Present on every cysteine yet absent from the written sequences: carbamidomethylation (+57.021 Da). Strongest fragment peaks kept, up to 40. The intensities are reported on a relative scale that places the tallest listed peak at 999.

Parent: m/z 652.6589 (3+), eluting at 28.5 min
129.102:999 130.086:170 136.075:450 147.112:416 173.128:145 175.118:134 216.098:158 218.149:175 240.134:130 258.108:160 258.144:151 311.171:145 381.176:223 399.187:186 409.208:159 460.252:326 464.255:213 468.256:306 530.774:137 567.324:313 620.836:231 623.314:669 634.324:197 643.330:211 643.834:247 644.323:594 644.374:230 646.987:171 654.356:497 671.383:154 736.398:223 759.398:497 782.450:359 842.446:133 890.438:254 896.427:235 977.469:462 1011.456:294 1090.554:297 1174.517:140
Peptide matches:
  RPVDVSKYDCIYGGAQK (prob. 0.99)
Precursor mass error: -1.1 ppm | Backbone bonds with an ion: 10 of 16 | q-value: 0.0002 | Precursor neutral mass: 1954.955 Da | Residues the ladder does not order: R1-D4, G13-Q16
Assigned peaks:
- 129.102: y1-H2O+
- 130.086: y1-NH3+
- 136.075: imm. Y
- 147.112: y1+
- 258.144: y2-NH3+
- 460.252: y5+
- 464.255: b8-H2O++
- 468.256: b4+
- 530.774: b9++
- 567.324: b5+
- 623.314: y6+
- 646.987: parent-NH3+++
- 654.356: b6+
- 736.398: y7+
- 782.450: b7+
- 896.427: y8+
- 1011.456: y9+
- 1174.517: y10+

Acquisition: Sample origin: Prevotella intermedia ATCC 25611 = DSM 20706. Anaerobic culture 24 h; membrane, vesicle and culture fluid fractions; partial TFMS deglycosylation; SDS-PAGE into 12 gel segments, in-gel trypsin digestion; nanoLC-MS/MS on Orbitrap Fusion Lumos with FAIMS (-25/-45 V), HCD and targeted CID. Sample conditions: strain: ATCC 25611; medium: brain-heart infusion and tryptic soy broth with hemin, vitamin K and cysteine; time: 24 h growth. Digest: trypsin. Run on Orbitrap Fusion Lumos.